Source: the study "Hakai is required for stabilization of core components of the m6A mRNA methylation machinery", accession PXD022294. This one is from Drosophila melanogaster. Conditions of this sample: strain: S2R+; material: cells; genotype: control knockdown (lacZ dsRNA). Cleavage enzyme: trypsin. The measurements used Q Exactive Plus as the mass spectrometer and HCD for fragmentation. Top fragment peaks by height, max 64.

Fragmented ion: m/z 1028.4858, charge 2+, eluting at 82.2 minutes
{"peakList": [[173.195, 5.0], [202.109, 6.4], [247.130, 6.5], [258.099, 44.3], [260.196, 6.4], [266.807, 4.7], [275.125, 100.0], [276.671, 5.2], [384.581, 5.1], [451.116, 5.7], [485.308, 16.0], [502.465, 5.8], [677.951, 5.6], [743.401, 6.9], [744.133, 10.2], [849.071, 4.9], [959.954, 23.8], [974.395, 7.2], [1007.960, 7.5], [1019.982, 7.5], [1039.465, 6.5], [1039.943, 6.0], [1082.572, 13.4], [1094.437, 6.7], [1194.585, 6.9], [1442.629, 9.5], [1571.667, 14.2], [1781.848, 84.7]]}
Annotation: 260.20 = y2+ +LK; 485.31 = y4+ +PQ; 743.40 = y6+ +EE; 1082.57 = y9+ +PEL; 1781.85 = y15+; 959.95 = y16++ +H; 275.13 = b2+ +HH; 974.40 = b8+; 1442.63 = b12+; 1571.67 = b13+ +E; 247.13 = a2+
Candidate: HHPSEEEQPELEEPQLK
Conf.: fairly high, 90%
Elemental formula: C88H134N24O33; Calculated monoisotopic mass: 2054.9545 Da; Species: Drosophila melanogaster; Observed mass: 2054.957 Da; Order not fixed by the main ion series: P3-Q8, P9-L11, P14-Q15, L16-K17